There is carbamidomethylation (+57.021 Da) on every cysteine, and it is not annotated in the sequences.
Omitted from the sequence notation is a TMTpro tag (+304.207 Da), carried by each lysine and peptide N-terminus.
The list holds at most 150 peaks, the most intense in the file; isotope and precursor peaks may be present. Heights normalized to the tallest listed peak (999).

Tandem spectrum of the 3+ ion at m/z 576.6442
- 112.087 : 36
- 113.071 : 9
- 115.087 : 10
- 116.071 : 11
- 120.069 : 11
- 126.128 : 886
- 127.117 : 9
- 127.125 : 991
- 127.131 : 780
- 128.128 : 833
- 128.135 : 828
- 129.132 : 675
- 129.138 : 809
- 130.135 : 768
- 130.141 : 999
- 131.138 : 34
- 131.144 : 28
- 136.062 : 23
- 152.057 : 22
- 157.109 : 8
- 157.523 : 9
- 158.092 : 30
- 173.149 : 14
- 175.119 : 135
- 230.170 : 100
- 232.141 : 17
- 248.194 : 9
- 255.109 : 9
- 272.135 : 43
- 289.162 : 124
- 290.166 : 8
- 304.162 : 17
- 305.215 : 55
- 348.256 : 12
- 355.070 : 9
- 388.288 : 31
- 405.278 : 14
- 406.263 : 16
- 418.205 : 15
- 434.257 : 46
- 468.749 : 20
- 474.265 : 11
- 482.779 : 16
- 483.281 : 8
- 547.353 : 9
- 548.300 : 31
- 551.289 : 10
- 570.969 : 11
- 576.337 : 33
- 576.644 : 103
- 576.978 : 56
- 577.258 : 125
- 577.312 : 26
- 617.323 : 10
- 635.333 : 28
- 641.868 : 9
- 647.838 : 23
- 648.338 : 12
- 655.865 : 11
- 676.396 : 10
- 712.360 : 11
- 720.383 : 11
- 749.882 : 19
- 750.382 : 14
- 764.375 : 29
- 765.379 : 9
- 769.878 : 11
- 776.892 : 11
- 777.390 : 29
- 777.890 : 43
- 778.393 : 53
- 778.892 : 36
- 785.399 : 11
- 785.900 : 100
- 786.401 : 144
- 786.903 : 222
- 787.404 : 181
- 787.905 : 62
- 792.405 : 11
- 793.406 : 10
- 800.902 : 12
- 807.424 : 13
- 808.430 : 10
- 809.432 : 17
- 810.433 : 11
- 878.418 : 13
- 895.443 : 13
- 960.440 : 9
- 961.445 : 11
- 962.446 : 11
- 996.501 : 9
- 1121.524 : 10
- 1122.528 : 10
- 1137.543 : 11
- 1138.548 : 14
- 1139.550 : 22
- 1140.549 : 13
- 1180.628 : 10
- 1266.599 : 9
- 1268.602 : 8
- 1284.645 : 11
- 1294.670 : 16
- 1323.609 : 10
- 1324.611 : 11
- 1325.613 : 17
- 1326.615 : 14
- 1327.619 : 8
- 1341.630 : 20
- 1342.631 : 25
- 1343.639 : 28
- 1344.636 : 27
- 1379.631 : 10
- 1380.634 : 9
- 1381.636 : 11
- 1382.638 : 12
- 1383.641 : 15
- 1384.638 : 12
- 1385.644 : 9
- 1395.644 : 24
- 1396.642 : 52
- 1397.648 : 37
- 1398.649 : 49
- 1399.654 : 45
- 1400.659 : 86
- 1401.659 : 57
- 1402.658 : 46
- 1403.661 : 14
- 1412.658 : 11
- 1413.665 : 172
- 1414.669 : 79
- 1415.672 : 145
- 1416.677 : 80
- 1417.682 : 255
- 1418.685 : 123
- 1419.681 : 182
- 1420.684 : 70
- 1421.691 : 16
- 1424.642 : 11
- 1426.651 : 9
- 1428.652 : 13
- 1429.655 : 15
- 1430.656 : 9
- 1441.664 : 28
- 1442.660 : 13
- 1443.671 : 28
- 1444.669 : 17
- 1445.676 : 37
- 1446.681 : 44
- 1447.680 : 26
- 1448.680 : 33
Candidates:
1) ENSENKENR | near certain
Modified residues: only the fixed ones
Precursor error: +0.7 ppm
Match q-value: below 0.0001
Species: Homo sapiens
Fragment matches:
* 112.087 = imm. R-NH3
* 126.128 = reporter ion
* 127.125 = reporter ion
* 127.131 = reporter ion
* 128.128 = reporter ion
* 128.135 = reporter ion
* 129.132 = reporter ion
* 129.138 = reporter ion
* 130.135 = reporter ion
* 130.141 = reporter ion
* 131.138 = reporter ion
* 131.144 = reporter ion
* 157.109 = y1-H2O
* 158.092 = y1-NH3
* 175.119 = y1
* 272.135 = y2-NH3
* 289.162 = y2
* 290.166 = y2 iso1
* 305.215 = tag ion
* 406.263 = a1
* 418.205 = y3
* 434.257 = b1
* 474.265 = y5-NH3 2+
* 482.779 = y5 2+
* 483.281 = y5 2+ iso1
* 548.300 = b2
* 570.969 = precursor-NH3 3+
* 576.644 = precursor 3+
* 576.978 = precursor 3+ iso1
* 577.312 = precursor 3+ iso2
* 617.323 = b3-H2O
* 635.333 = b3
* 647.838 = y8 2+
* 648.338 = y8 2+ iso1
* 655.865 = b6 2+
* 720.383 = b7 2+
* 764.375 = b4
* 765.379 = b4 iso1
* 878.418 = b5
* 1180.628 = y7
* 1294.670 = y8

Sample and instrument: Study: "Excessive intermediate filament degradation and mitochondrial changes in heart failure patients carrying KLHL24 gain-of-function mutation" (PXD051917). The biological source of the sample is Homo sapiens. Digestion was done with trypsin. The instrument was Orbitrap Exploris 480, and the fragmentation method was HCD.